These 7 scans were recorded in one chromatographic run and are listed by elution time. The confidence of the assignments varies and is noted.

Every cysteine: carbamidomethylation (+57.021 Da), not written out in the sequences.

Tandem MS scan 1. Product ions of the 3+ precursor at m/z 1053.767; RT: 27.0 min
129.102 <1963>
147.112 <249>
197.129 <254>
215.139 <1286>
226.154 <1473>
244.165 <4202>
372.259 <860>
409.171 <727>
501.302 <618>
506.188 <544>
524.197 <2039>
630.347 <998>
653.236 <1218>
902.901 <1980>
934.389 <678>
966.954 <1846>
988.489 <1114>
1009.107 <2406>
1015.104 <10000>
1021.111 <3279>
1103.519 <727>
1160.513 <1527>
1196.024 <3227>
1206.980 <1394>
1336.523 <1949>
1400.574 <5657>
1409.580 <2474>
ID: TEGAQVDEPVVIT(ph)PRAEDCGDWDDM(ox)EK as its M+1 isotope
Match probability: 0.25
Alternatives: EMDES(ph)LANLSEDEYYSEEERNAKAEK (0.15); TEGAQ(deam)VDEPVVIT(ph)PRAEDCGDWDDM(ox)EK (0.05)
Matched peaks, taking the likeliest candidate:
129.102 <1963> [y1-H2O]
147.112 <249> [y1]
197.129 <254> [?]
215.139 <1286> [?]
226.154 <1473> [?]
244.165 <4202> [?]
372.259 <860> [?]
409.171 <727> [?]
501.302 <618> [?]
506.188 <544> [y8^2]
524.197 <2039> [?]
630.347 <998> [?]
653.236 <1218> [y5]
902.901 <1980> [?]
934.389 <678> [?]
966.954 <1846> [?]
988.489 <1114> [?]
1009.107 <2406> [?]
1015.104 <10000> [?]
1021.111 <3279> [?]
1103.519 <727> [?]
1160.513 <1527> [b21^2]
1196.024 <3227> [?]
1206.980 <1394> [?]
1336.523 <1949> [y22^2]
1400.574 <5657> [y23^2]
1409.580 <2474> [?]

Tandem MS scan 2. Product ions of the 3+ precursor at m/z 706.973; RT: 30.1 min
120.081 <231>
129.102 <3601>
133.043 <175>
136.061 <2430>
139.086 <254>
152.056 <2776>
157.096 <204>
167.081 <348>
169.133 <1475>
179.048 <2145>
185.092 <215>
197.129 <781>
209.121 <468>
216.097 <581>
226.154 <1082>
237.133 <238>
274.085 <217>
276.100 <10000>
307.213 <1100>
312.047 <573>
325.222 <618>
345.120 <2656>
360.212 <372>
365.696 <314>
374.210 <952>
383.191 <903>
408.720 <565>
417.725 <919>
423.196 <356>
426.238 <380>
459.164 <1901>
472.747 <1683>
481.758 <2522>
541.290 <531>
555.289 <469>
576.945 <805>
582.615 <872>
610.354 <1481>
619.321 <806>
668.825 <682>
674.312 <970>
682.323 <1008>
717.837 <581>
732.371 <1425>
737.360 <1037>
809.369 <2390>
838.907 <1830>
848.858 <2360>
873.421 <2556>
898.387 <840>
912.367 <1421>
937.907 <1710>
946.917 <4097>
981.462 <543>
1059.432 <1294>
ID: KPVGEVHSQFSTGHANS(ph)PC
Match probability: 0.95
Theoretical neutral mass: 2117.8990 Da | Taxon: Homo sapiens
Matched peaks:
120.081 <231> [imm F]
129.102 <3601> [internal VG-CO]
133.043 <175> [imm C(cam)]
136.061 <2430> [?]
139.086 <254> [?]
152.056 <2776> [?]
157.096 <204> [internal VG]
167.081 <348> [?]
169.133 <1475> [internal PV-CO]
179.048 <2145> [y1]
185.092 <215> [?]
197.129 <781> [internal PV]
209.121 <468> [?]
216.097 <581> [internal SQ]
226.154 <1082> [b2]
237.133 <238> [internal VH]
274.085 <217> [?]
276.100 <10000> [y2]
307.213 <1100> [b3-H2O]
312.047 <573> [?]
325.222 <618> [b3]
345.120 <2656> [y3-H3PO4]
360.212 <372> [?]
365.696 <314> [b7-NH3^2]
374.210 <952> [b7^2]
383.191 <903> [internal PVGE]
408.720 <565> [b8-H2O^2]
417.725 <919> [b8^2]
423.196 <356> [internal GEVH]
426.238 <380> [?]
459.164 <1901> [y4-H3PO4]
472.747 <1683> [b9-H2O^2]
481.758 <2522> [b9^2]
541.290 <531> [?]
555.289 <469> [b10^2]
576.945 <805> [?]
582.615 <872> [?]
610.354 <1481> [b6]
619.321 <806> [internal PVGEVH]
668.825 <682> [?]
674.312 <970> [p-H3PO4^3]
682.323 <1008> [?]
717.837 <581> [?]
732.371 <1425> [?]
737.360 <1037> [b14-H2O^2]
809.369 <2390> [?]
838.907 <1830> [b16^2]
848.858 <2360> [y16-H3PO4^2]
873.421 <2556> [b17-H3PO4^2]
898.387 <840> [y17-H3PO4^2]
912.367 <1421> [y9-H3PO4]
937.907 <1710> [?]
946.917 <4097> [y18-H3PO4^2]
981.462 <543> [?]
1059.432 <1294> [y10-H3PO4]

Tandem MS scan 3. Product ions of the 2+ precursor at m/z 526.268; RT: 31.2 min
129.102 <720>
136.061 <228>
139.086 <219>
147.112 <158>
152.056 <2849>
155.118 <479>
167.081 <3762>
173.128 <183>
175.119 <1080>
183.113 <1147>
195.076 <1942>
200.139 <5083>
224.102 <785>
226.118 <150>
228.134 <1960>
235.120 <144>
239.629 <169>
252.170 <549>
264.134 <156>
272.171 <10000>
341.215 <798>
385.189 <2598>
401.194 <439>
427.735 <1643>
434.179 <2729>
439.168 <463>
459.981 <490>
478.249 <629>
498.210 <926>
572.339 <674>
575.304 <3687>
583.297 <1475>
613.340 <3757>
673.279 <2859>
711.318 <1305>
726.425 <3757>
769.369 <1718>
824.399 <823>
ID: NLLSGKS(ph)PR
Match probability: 0.98
Theoretical neutral mass: 1050.5223 Da | Taxon: Homo sapiens
Matched peaks:
129.102 <720> [?]
136.061 <228> [?]
139.086 <219> [?]
147.112 <158> [?]
152.056 <2849> [?]
155.118 <479> [?]
167.081 <3762> [?]
173.128 <183> [?]
175.119 <1080> [y1]
183.113 <1147> [?]
195.076 <1942> [?]
200.139 <5083> [a2]
224.102 <785> [?]
226.118 <150> [?]
228.134 <1960> [b2]
235.120 <144> [?]
239.629 <169> [?]
252.170 <549> [?]
264.134 <156> [?]
272.171 <10000> [y2]
341.215 <798> [b3]
385.189 <2598> [?]
401.194 <439> [?]
427.735 <1643> [?]
434.179 <2729> [?]
439.168 <463> [y3]
459.981 <490> [?]
478.249 <629> [?]
498.210 <926> [?]
572.339 <674> [?]
575.304 <3687> [?]
583.297 <1475> [?]
613.340 <3757> [y6-H3PO4]
673.279 <2859> [?]
711.318 <1305> [y6]
726.425 <3757> [y7-H3PO4]
769.369 <1718> [?]
824.399 <823> [y7]

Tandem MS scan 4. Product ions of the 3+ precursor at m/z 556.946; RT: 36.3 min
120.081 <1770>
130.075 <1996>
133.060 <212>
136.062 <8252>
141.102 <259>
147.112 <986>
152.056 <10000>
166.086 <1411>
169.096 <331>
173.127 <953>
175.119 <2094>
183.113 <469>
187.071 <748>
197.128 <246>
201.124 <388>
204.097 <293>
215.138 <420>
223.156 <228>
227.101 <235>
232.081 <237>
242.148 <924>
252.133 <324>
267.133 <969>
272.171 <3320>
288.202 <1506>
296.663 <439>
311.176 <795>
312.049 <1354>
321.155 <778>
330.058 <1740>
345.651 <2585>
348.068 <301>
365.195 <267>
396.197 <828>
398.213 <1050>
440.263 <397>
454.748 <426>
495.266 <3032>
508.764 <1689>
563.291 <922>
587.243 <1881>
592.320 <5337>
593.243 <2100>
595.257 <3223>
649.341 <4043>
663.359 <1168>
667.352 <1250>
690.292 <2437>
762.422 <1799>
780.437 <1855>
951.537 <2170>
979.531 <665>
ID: EAGRPGVLQAPPGS(ph)PR
Match probability: 0.99
Theoretical neutral mass: 1667.8145 Da | Taxon: Homo sapiens
Matched peaks:
120.081 <1770> [?]
130.075 <1996> [?]
133.060 <212> [?]
136.062 <8252> [?]
141.102 <259> [internal AP-CO]
147.112 <986> [?]
152.056 <10000> [?]
166.086 <1411> [?]
169.096 <331> [internal AP]
173.127 <953> [?]
175.119 <2094> [y1]
183.113 <469> [?]
187.071 <748> [?]
197.128 <246> [?]
201.124 <388> [?]
204.097 <293> [?]
215.138 <420> [?]
223.156 <228> [?]
227.101 <235> [?]
232.081 <237> [?]
242.148 <924> [internal LQ]
252.133 <324> [internal PPG]
267.133 <969> [?]
272.171 <3320> [y2]
288.202 <1506> [?]
296.663 <439> [y6-H3PO4^2]
311.176 <795> [?]
312.049 <1354> [?]
321.155 <778> [?]
330.058 <1740> [?]
345.651 <2585> [y6^2]
348.068 <301> [?]
365.195 <267> [?]
396.197 <828> [b4-H2O]
398.213 <1050> [y4-H3PO4]
440.263 <397> [?]
454.748 <426> [b9^2]
495.266 <3032> [y5-H3PO4]
508.764 <1689> [?]
563.291 <922> [?]
587.243 <1881> [?]
592.320 <5337> [y6-H3PO4]
593.243 <2100> [y5]
595.257 <3223> [?]
649.341 <4043> [b7-H2O]
663.359 <1168> [y7-H3PO4]
667.352 <1250> [b7]
690.292 <2437> [y6]
762.422 <1799> [b8-H2O]
780.437 <1855> [b8]
951.537 <2170> [a10]
979.531 <665> [b10]

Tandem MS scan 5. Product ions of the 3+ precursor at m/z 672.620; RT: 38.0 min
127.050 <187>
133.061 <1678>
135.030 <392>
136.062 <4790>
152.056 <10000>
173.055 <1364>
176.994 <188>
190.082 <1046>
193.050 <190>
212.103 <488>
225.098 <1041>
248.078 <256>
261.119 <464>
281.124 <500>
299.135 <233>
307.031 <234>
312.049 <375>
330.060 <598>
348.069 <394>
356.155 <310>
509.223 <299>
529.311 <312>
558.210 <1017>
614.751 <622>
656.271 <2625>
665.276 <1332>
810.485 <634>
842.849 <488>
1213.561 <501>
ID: SHTS(ph)EGAHLDITPNSGAAGN
Match probability: 0.55
Alternatives: SHT(ph)SEGAHLDITPNSGAAGN (0.30); S(ph)HTSEGAHLDITPNSGAAGN (0.05)
Same sequence; the site is what is uncertain.
Taxon: Homo sapiens
Matched peaks, taking the likeliest candidate:
127.050 <187> [?]
133.061 <1678> [y1]
135.030 <392> [?]
136.062 <4790> [?]
152.056 <10000> [?]
173.055 <1364> [y2-NH3]
176.994 <188> [?]
190.082 <1046> [y2]
193.050 <190> [?]
212.103 <488> [?]
225.098 <1041> [b2]
248.078 <256> [?]
261.119 <464> [y3]
281.124 <500> [internal PNS-H2O]
299.135 <233> [internal PNS]
307.031 <234> [?]
312.049 <375> [?]
330.060 <598> [?]
348.069 <394> [?]
356.155 <310> [internal PNSG]
509.223 <299> [b10-H3PO4^2]
529.311 <312> [?]
558.210 <1017> [b10^2]
614.751 <622> [b11^2]
656.271 <2625> [b12-H2O^2]
665.276 <1332> [b12^2]
810.485 <634> [?]
842.849 <488> [b16^2]
1213.561 <501> [?]

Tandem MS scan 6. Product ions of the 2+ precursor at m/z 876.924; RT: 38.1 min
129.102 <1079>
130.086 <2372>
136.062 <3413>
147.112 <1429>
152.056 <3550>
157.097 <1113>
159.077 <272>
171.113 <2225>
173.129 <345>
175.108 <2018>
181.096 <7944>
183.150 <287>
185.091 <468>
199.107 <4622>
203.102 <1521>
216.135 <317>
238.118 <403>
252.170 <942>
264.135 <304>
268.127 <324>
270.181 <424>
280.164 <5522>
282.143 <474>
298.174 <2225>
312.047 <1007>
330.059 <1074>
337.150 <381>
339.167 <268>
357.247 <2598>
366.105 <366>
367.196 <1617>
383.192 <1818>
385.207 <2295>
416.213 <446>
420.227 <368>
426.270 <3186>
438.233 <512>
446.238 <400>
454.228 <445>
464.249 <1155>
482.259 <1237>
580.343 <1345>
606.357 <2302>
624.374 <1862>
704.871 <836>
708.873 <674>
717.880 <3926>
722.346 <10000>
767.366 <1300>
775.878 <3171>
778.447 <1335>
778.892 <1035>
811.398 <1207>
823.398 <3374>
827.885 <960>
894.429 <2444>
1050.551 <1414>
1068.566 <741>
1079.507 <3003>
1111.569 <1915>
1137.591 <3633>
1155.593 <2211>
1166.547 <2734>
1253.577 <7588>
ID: TTPTVSSGQATPTS(ph)PIK
Match probability: 0.98
Theoretical neutral mass: 1751.8343 Da | Taxon: Homo sapiens
Matched peaks:
129.102 <1079> [y1-H2O]
130.086 <2372> [y1-NH3]
136.062 <3413> [?]
147.112 <1429> [y1]
152.056 <3550> [?]
157.097 <1113> [?]
159.077 <272> [?]
171.113 <2225> [internal TP-CO]
173.129 <345> [?]
175.108 <2018> [a2]
181.096 <7944> [internal TP-H2O]
183.150 <287> [?]
185.091 <468> [b2-H2O]
199.107 <4622> [internal TP]
203.102 <1521> [b2]
216.135 <317> [?]
238.118 <403> [?]
252.170 <942> [?]
264.135 <304> [?]
268.127 <324> [?]
270.181 <424> [?]
280.164 <5522> [internal PTV-H2O]
282.143 <474> [b3-H2O]
298.174 <2225> [internal PTV]
312.047 <1007> [?]
330.059 <1074> [?]
337.150 <381> [?]
339.167 <268> [?]
357.247 <2598> [y3]
366.105 <366> [internal PTS(ph)]
367.196 <1617> [?]
383.192 <1818> [b4-H2O]
385.207 <2295> [internal PTVS]
416.213 <446> [?]
420.227 <368> [?]
426.270 <3186> [y4-H3PO4]
438.233 <512> [?]
446.238 <400> [?]
454.228 <445> [?]
464.249 <1155> [?]
482.259 <1237> [b5-H2O]
580.343 <1345> [?]
606.357 <2302> [?]
624.374 <1862> [y6-H3PO4]
704.871 <836> [?]
708.873 <674> [?]
717.880 <3926> [?]
722.346 <10000> [y6]
767.366 <1300> [y15-NH3^2]
775.878 <3171> [y15^2]
778.447 <1335> [?]
778.892 <1035> [?]
811.398 <1207> [?]
823.398 <3374> [y7]
827.885 <960> [?]
894.429 <2444> [y8]
1050.551 <1414> [?]
1068.566 <741> [y11-H3PO4]
1079.507 <3003> [y10]
1111.569 <1915> [?]
1137.591 <3633> [?]
1155.593 <2211> [y12-H3PO4]
1166.547 <2734> [y11]
1253.577 <7588> [y12]

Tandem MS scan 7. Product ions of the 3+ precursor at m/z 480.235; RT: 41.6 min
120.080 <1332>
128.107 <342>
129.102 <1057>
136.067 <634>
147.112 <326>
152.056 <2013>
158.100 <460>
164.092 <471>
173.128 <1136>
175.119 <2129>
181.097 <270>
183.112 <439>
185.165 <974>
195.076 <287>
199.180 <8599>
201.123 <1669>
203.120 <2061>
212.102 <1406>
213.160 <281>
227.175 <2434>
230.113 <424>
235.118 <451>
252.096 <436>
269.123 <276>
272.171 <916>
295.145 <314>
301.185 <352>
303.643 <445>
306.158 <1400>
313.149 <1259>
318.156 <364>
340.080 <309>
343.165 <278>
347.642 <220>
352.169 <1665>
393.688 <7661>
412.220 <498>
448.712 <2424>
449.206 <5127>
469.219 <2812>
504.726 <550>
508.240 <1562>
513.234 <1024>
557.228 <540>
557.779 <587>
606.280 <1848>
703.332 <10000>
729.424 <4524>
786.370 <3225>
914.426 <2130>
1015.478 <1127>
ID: LIVTQT(ph)PHYMR
Match probability: 0.99
Theoretical neutral mass: 1437.6840 Da | Taxon: Homo sapiens
Matched peaks:
120.080 <1332> [?]
128.107 <342> [?]
129.102 <1057> [?]
136.067 <634> [?]
147.112 <326> [?]
152.056 <2013> [?]
158.100 <460> [?]
164.092 <471> [?]
173.128 <1136> [internal VT-CO]
175.119 <2129> [y1]
181.097 <270> [?]
183.112 <439> [internal VT-H2O]
185.165 <974> [internal IV-CO]
195.076 <287> [?]
199.180 <8599> [a2]
201.123 <1669> [internal VT]
203.120 <2061> [?]
212.102 <1406> [internal TQ-H2O]
213.160 <281> [internal IV]
227.175 <2434> [b2]
230.113 <424> [internal TQ]
235.118 <451> [internal PH]
252.096 <436> [?]
269.123 <276> [?]
272.171 <916> [?]
295.145 <314> [?]
301.185 <352> [?]
303.643 <445> [y4^2]
306.158 <1400> [y2]
313.149 <1259> [?]
318.156 <364> [?]
340.080 <309> [?]
343.165 <278> [?]
347.642 <220> [?]
352.169 <1665> [y5^2]
393.688 <7661> [y6-H3PO4^2]
412.220 <498> [?]
448.712 <2424> [?]
449.206 <5127> [?]
469.219 <2812> [y3]
504.726 <550> [?]
508.240 <1562> [y8-H3PO4^2]
513.234 <1024> [?]
557.228 <540> [y8^2]
557.779 <587> [y9-H3PO4^2]
606.280 <1848> [y4]
703.332 <10000> [y5]
729.424 <4524> [?]
786.370 <3225> [y6-H3PO4]
914.426 <2130> [y7-H3PO4]
1015.478 <1127> [y8-H3PO4]

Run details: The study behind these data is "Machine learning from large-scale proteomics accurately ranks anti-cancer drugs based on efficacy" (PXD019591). Taxon: Homo sapiens. Experimental condition: material: cancer cell line. For digestion, trypsin was used. Acquired on Q Exactive Plus.